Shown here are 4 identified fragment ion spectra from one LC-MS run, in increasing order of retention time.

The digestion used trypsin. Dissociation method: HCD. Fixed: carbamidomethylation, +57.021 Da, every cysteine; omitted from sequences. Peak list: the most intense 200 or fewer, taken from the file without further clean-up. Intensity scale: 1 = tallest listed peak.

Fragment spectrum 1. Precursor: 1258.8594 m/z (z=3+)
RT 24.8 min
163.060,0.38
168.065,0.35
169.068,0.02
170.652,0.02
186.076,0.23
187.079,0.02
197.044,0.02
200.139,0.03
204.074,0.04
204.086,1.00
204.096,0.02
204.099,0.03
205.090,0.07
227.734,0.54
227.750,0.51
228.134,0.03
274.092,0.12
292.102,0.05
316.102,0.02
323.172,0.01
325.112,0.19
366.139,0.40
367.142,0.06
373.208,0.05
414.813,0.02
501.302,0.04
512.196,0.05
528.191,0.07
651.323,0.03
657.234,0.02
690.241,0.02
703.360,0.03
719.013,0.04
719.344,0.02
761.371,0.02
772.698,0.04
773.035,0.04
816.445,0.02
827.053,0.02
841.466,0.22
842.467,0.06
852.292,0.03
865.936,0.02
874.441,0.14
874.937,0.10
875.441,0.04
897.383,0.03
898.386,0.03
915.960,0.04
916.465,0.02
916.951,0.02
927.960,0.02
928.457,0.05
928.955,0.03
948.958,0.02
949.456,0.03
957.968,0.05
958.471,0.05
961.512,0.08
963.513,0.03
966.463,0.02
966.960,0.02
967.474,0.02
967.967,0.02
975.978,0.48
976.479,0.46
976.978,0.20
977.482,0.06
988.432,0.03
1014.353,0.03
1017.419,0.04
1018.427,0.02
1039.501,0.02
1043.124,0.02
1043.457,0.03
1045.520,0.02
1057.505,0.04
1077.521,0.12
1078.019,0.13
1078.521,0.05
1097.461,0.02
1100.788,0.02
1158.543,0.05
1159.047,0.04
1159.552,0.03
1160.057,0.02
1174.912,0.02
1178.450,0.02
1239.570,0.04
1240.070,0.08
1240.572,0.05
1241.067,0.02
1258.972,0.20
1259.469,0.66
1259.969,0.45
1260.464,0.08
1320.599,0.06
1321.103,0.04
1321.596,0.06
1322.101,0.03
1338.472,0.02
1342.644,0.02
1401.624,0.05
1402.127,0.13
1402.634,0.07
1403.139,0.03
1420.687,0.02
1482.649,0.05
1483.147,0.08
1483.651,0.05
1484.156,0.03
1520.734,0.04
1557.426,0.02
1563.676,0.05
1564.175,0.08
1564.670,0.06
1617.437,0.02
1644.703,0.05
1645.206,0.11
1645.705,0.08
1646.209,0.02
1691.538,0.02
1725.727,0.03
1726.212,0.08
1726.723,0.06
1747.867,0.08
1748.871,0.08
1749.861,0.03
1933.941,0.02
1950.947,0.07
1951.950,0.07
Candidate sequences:
- NLTSSSLNDISDKPEK plus an N-glycan near 2027 Da; its composition is open, 90%
Precursor neutral mass: 3773.556 Da
Labelled peaks: 168.07 -> ox HexNAc-2H2O, 169.07 -> ox HexNAc-2H2O isotope, 186.08 -> ox HexNAc-H2O, 187.08 -> ox HexNAc-H2O isotope, 200.14 -> a2+, 204.09 -> ox HexNAc, 205.09 -> ox HexNAc isotope, 228.13 -> b2+, 366.14 -> ox HexHexNAc, 367.14 -> ox HexHexNAc isotope, 373.21 -> y3+, 501.30 -> y4+, 528.19 -> ox Hex2HexNAc, 703.36 -> b7+, 772.70 -> Y3+++, 773.04 -> Y3+++ isotope, 816.45 -> y7+, 874.44 -> Y0++, 874.94 -> Y0++ isotope, 875.44 -> Y0++ 2nd isotope, 975.98 -> Y1++, 976.48 -> Y1++ isotope, 976.98 -> Y1++ 2nd isotope, 977.48 -> Y1++ 3rd isotope, 1045.52 -> b10+, 1077.52 -> Y2++, 1078.02 -> Y2++ isotope, 1078.52 -> Y2++ 2nd isotope, 1158.54 -> Y3++, 1159.05 -> Y3++ isotope, 1159.55 -> Y3++ 2nd isotope, 1160.06 -> Y3++ 3rd isotope, 1239.57 -> Y4++, 1240.07 -> Y4++ isotope, 1240.57 -> Y4++ 2nd isotope, 1241.07 -> Y4++ 3rd isotope, 1320.60 -> Y5++, 1321.10 -> Y5++ isotope, 1321.60 -> Y5++ 2nd isotope, 1322.10 -> Y5++ 3rd isotope, 1520.73 -> y14+, 1747.87 -> Y0+, 1748.87 -> Y0+ isotope, 1749.86 -> Y0+ 2nd isotope, 1950.95 -> Y1+, 1951.95 -> Y1+ isotope

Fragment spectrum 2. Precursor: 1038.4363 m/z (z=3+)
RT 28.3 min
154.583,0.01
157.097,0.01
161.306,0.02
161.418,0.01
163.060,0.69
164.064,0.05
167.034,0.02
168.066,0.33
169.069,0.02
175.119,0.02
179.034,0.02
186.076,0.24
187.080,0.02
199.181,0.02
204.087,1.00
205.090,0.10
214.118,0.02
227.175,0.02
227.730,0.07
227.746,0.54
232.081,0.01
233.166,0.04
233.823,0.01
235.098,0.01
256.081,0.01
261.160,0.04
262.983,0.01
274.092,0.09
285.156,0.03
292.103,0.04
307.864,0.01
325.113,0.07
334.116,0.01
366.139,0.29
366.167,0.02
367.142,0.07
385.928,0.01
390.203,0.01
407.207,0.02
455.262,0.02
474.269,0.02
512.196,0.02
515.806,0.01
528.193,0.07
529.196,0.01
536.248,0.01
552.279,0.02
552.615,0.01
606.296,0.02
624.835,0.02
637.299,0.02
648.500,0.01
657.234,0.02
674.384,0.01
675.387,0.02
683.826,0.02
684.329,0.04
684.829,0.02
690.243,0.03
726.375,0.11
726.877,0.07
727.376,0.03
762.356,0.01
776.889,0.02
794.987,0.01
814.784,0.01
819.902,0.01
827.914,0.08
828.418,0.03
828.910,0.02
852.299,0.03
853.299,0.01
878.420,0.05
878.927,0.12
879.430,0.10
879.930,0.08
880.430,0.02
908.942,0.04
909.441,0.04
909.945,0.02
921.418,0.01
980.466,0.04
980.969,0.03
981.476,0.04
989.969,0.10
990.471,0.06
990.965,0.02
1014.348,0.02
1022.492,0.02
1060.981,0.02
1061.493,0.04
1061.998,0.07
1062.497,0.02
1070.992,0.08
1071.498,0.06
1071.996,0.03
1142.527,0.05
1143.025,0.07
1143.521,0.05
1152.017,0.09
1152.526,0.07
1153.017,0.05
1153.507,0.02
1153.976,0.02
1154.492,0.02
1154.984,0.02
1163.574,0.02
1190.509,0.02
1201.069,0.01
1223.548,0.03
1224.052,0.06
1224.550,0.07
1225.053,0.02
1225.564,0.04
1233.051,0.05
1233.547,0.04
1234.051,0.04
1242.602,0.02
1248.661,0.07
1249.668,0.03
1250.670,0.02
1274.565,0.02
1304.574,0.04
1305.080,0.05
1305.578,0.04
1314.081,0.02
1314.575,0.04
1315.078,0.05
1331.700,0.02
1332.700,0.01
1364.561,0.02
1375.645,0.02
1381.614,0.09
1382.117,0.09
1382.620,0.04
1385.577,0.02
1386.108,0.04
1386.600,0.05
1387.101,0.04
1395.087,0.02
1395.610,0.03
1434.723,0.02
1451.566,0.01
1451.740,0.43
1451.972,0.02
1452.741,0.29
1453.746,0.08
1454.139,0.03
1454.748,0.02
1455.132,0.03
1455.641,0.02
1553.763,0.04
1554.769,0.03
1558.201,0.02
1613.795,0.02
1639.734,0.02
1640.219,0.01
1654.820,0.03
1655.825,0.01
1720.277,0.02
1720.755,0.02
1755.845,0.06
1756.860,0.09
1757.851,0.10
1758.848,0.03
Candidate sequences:
- LIASNITETMR with an N-glycan of about 1865 Da, composition not settled, 90%
Precursor neutral mass: 3112.287 Da
Labelled peaks: 168.07 -> ox HexNAc-2H2O, 169.07 -> ox HexNAc-2H2O isotope, 175.12 -> y1+, 186.08 -> ox HexNAc-H2O, 187.08 -> ox HexNAc-H2O isotope, 199.18 -> a2+, 204.09 -> ox HexNAc, 205.09 -> ox HexNAc isotope, 227.18 -> b2+, 366.14 -> ox HexHexNAc, 367.14 -> ox HexHexNAc isotope, 407.21 -> y3+, 528.19 -> ox Hex2HexNAc, 529.20 -> ox Hex2HexNAc isotope, 552.28 -> Y2+++, 552.62 -> Y2+++ isotope, 606.30 -> Y3+++, 624.84 -> Y0++, 637.30 -> y5+, 726.38 -> Y1++, 726.88 -> Y1++ isotope, 727.38 -> Y1++ 2nd isotope, 827.91 -> Y2++, 828.42 -> Y2++ isotope, 908.94 -> Y3++, 909.44 -> Y3++ isotope, 909.95 -> Y3++ 2nd isotope, 989.97 -> Y4++, 990.47 -> Y4++ isotope, 990.97 -> Y4++ 2nd isotope, 1022.49 -> y9+, 1070.99 -> Y5++, 1071.50 -> Y5++ isotope, 1072.00 -> Y5++ 2nd isotope, 1248.66 -> Y0+, 1249.67 -> Y0+ isotope, 1250.67 -> Y0+ 2nd isotope, 1451.74 -> Y1+, 1452.74 -> Y1+ isotope, 1453.75 -> Y1+ 2nd isotope, 1454.75 -> Y1+ 3rd isotope, 1654.82 -> Y2+, 1655.83 -> Y2+ isotope

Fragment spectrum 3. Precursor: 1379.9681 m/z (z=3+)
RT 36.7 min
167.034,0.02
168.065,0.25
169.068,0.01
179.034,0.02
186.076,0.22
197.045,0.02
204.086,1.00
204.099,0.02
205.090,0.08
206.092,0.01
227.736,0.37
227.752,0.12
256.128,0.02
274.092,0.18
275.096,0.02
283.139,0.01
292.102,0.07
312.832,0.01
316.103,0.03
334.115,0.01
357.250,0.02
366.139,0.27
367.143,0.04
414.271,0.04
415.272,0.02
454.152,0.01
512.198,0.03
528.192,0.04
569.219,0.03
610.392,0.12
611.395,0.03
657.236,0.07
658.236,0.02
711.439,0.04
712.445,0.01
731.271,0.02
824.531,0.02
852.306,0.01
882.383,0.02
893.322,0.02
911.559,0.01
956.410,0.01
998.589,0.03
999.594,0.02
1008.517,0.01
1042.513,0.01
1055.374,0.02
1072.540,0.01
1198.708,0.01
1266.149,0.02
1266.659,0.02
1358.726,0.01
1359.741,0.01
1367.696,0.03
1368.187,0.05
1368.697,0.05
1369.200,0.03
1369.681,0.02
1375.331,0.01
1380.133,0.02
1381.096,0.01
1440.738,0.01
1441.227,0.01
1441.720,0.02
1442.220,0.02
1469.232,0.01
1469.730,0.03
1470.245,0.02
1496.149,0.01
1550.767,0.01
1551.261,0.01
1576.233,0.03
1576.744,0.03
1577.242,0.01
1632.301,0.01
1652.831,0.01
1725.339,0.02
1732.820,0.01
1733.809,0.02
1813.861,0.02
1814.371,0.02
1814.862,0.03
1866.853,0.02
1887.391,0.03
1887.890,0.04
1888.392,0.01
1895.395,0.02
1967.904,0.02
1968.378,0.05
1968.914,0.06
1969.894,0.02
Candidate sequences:
- SVSVAAGDSATLNCTVSSLTPVGPIK carrying about 1607 Da of N-glycan of unsettled composition, 90%
Precursor neutral mass: 4136.882 Da
Labelled peaks: 168.07 -> ox HexNAc-2H2O, 169.07 -> ox HexNAc-2H2O isotope, 186.08 -> ox HexNAc-H2O, 204.09 -> ox HexNAc, 205.09 -> ox HexNAc isotope, 206.09 -> ox HexNAc 2nd isotope, 256.13 -> b3-H2O+, 357.25 -> y3+, 366.14 -> ox HexHexNAc, 367.14 -> ox HexHexNAc isotope, 414.27 -> y4+, 415.27 -> y4+ isotope, 512.20 -> ox HexHexNAcFuc, 528.19 -> ox Hex2HexNAc, 610.39 -> y6+, 611.40 -> y6+ isotope, 711.44 -> y7+, 712.45 -> y7+ isotope, 824.53 -> y8+, 911.56 -> y9+, 998.59 -> y10+, 999.59 -> y10+ isotope, 1198.71 -> y12+, 1266.15 -> Y0++, 1266.66 -> Y0++ isotope, 1358.73 -> y13+, 1367.70 -> Y1++, 1368.19 -> Y1++ isotope, 1368.70 -> Y1++ 2nd isotope, 1369.20 -> Y1++ 3rd isotope, 1440.74 -> Y1+Fuc++, 1469.23 -> Y2++, 1469.73 -> Y2++ isotope

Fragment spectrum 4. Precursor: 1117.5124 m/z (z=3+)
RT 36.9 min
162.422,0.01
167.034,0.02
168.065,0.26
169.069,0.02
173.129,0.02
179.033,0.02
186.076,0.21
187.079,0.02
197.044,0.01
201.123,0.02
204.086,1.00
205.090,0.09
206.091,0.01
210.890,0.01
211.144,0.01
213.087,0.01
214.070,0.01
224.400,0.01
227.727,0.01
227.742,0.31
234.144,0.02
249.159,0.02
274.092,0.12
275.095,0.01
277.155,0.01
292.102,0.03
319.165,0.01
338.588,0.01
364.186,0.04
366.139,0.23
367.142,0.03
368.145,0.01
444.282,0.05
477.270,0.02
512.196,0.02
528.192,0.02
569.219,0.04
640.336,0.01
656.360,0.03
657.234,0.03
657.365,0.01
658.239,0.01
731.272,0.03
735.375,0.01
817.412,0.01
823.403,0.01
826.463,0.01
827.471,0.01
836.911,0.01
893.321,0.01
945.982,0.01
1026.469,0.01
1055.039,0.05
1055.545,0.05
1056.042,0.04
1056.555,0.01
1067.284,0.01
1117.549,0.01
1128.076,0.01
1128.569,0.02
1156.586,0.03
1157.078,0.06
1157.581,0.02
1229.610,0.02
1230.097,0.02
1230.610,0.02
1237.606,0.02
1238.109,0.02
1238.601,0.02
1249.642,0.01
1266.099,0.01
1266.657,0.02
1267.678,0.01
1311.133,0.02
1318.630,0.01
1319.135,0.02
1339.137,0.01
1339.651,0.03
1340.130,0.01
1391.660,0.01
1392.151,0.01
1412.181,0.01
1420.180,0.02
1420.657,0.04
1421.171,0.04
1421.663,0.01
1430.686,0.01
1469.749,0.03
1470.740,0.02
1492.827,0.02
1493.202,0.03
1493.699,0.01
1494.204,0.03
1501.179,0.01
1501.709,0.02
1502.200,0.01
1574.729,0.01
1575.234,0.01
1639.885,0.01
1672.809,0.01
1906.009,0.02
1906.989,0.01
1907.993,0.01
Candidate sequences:
- TVYLYPNQTGLPDPLSK, glycosylated (about 1445 Da of glycan, composition uncertain), 90%
Precursor neutral mass: 3349.515 Da
Labelled peaks: 168.07 -> ox HexNAc-2H2O, 169.07 -> ox HexNAc-2H2O isotope, 173.13 -> a2+, 186.08 -> ox HexNAc-H2O, 187.08 -> ox HexNAc-H2O isotope, 201.12 -> b2+, 204.09 -> ox HexNAc, 205.09 -> ox HexNAc isotope, 206.09 -> ox HexNAc 2nd isotope, 211.14 -> LP internal, 213.09 -> PD internal, 234.14 -> y2+, 249.16 -> YL-CO internal, 277.16 -> YL internal, 364.19 -> b3+, 366.14 -> ox HexHexNAc, 367.14 -> ox HexHexNAc isotope, 368.15 -> ox HexHexNAc 2nd isotope, 444.28 -> y4+, 477.27 -> b4+, 512.20 -> ox HexHexNAcFuc, 528.19 -> ox Hex2HexNAc, 640.34 -> b5+, 656.36 -> y6+, 657.37 -> y6+ isotope, 826.46 -> y8+, 827.47 -> y8+ isotope, 1055.04 -> Y1++, 1055.55 -> Y1++ isotope, 1056.04 -> Y1++ 2nd isotope, 1128.08 -> Y1+Fuc++, 1128.57 -> Y1+Fuc++ isotope, 1156.59 -> Y2++, 1157.08 -> Y2++ isotope, 1157.58 -> Y2++ 2nd isotope, 1229.61 -> Y2+Fuc++, 1237.61 -> Y3++, 1238.11 -> Y3++ isotope, 1238.60 -> Y3++ 2nd isotope, 1249.64 -> y12-NH3+, 1266.66 -> y12+, 1318.63 -> Y4++, 1319.14 -> Y4++ isotope